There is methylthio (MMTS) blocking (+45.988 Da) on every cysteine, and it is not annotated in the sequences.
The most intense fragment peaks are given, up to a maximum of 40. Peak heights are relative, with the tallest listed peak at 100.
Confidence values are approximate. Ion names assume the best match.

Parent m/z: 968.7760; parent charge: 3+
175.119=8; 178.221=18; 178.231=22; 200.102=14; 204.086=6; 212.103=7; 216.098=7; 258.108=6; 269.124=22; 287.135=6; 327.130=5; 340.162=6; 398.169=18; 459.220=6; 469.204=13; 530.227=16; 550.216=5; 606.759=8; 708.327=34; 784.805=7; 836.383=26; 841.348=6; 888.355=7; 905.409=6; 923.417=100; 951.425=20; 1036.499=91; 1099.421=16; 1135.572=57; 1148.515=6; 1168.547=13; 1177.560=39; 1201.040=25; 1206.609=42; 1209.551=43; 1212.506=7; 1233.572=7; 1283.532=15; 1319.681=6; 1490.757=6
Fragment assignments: 175.12 -> y1; 200.10 -> b3; 216.10 -> int. SQ; 269.12 -> b4-18; 287.14 -> b4; 340.16 -> b5-18; 469.20 -> b6-18; 708.33 -> y7; 784.81 -> b17-17^2; 836.38 -> y8; 841.35 -> b18-17^2; 905.41 -> y9-18; 923.42 -> y9; 1036.50 -> y10; 1135.57 -> y11; 1177.56 -> y24-64^2; 1201.04 -> y24-17^2; 1206.61 -> y12; 1209.55 -> y24^2; 1319.68 -> y13; 1490.76 -> y15
Possible sequences:
#1 GAASAEPGSSNHNSM(ox)GNLAVLSQGNTSSSR	fairly high, 85%
Elemental formula: C113H186N40O48S; Monoisotopic mass: 2903.3064 Da; Matched intensity: 73%; Backbone bonds with an ion: 12 of 29; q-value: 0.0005; Source protein: Zinc finger protein 281 (Znf281, Q99LI5); Measured neutral mass: 2903.306 Da; Order not shown by the fragments: G1-A3, A5-E6, P7-M15, G16-N17, G24-S29

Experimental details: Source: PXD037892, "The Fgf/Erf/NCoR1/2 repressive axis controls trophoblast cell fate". The sample is from Mus musculus. Recorded for this sample: strain: TSGFP trophoblast stem cell line; material: trophoblast stem cells; genotype: Tbl1x-3xFlag overexpression; treatment: PD0325901; dose: 3 µM; extract: anti-FLAG co-immunoprecipitation of nuclear extract, on-bead digest; method: Orbitrap Fusion Lumos. Proteins were subjected to digestion with trypsin. Fragmentation: HCD.